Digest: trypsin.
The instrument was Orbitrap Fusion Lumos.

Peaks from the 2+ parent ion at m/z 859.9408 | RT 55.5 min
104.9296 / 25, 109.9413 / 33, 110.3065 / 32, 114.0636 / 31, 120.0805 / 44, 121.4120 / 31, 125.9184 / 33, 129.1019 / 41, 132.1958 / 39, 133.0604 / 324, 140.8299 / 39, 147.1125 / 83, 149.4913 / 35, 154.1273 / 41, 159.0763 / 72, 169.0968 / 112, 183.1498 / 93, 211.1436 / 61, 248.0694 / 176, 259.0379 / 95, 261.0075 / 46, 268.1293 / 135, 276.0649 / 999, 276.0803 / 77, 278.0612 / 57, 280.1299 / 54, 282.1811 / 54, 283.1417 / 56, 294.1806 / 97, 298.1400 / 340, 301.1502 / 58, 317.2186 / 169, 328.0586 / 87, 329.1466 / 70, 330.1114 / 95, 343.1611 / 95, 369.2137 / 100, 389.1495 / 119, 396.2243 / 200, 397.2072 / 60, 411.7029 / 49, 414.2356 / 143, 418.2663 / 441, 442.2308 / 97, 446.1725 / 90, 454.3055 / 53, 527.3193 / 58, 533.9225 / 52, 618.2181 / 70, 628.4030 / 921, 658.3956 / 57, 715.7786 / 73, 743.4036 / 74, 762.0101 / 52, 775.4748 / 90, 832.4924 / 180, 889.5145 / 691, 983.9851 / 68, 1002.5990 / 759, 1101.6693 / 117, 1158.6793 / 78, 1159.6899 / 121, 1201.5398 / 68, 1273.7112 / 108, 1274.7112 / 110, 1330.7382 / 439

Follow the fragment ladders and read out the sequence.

Since the precursor at m/z 859.9408 has charge 2+, its neutral mass is 1717.867 Da.

Reading from the C-terminal end, the y series starts at water plus a proton (19.018):
y1 147.1125: +128.0947 = K
y3 317.2186: +170.1061 = a gap consistent with A + V, or G + L/I
y4 418.2663: +101.0477 = T
y6 628.4030: +210.1367 = a gap consistent with L/I + P
y7 775.4748: +147.0718 = F
y8 832.4924: +57.0176 = G
y9 889.5145: +57.0221 = G
y10 1002.5990: +113.0845 = L/I
y11 1101.6693: +99.0703 = V
y12 1158.6793: +57.0100 = G
y13 1273.7112: +115.0319 = a mass that would fit D
y14 1330.7382: +57.0270 = G
The last y ion falls 388.14 short of MH+, which corresponds to a gap (residues unknown)

Beginning at a proton (1.007), read the b ions from the N-terminus:
b2 276.0649: +275.0576 = a gap consistent with C(+57.02) + D
b3 389.1495: +113.0846 = L/I
b4 446.1725: +57.0230 = G
b6 618.2181: +172.0456 = a gap consistent with D + G

These steps get as far as <gap 275.0576>LG<gap 115.0319>GVLGGF<gap 210.1367>T<gap 170.1061>K, leaving the gaps open. Mass does not tell L from I, so L stands for either.

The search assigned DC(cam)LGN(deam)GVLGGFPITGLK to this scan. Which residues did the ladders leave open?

- DC(cam): calculated 275.058, observed 275.0576
- N(deam): calculated 115.027, observed 115.0319
- PI: calculated 210.137, observed 210.1367
- GL: calculated 170.106, observed 170.1061
Whole peptide: calculated 1717.871 Da, measured 1717.867.

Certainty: 95%
Ions assigned: 276.0649 b(2), 628.4030 y(6), 1002.5990 y(10), 889.5145 y(9), 418.2663 y(4), 1330.7382 y(14), 832.4924 y(8), 248.0694 a(2), 317.2186 y(3), 389.1495 b(3), 1101.6693 y(11), 1274.7112 y(13) 13C, 1273.7112 y(13), 369.2137 PITG internal, 343.1611 LGN(deam)G internal, 183.1498 PI-CO internal, 446.1725 b(4), 775.4748 y(7), 147.1125 y(1), 1158.6793 y(12), 159.0763 TG internal, 329.1466 GN(deam)GV internal, 618.2181 b(6), 211.1436 PI internal, 120.0805 immonium F, 129.1019 y(1)-H2O